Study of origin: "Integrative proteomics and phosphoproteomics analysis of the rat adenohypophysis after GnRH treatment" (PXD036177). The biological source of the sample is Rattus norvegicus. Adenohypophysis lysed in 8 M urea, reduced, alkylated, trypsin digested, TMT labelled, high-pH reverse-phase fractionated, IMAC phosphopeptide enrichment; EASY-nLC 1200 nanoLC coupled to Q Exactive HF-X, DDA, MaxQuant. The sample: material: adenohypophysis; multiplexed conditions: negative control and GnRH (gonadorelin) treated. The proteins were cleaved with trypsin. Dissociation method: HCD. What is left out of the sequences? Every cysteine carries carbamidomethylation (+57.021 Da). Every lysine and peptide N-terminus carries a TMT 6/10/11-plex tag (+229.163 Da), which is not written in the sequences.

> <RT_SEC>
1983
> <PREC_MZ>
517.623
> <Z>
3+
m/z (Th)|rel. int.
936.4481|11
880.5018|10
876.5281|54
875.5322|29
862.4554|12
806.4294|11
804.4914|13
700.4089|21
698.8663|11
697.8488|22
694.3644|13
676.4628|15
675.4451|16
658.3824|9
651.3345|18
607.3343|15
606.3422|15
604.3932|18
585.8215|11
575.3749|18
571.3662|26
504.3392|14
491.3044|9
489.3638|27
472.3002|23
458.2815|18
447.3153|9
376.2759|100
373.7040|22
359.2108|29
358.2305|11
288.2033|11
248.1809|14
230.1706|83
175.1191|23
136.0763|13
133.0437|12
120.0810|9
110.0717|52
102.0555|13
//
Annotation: 376.2759: y1; 489.3638: y2; 604.3932: y3; 359.2108: b1; 472.3002: b2; 571.3662: b3; 700.4089: b4; 373.7040: y4-H2O^2; 102.0555: imm E; 133.0437: imm C(cam); 230.1706: cleaved tag
Proposed peptide: EIVESCDLK, very strong, 99%
Organism: Rattus norvegicus
Measured neutral mass: 1549.847 Da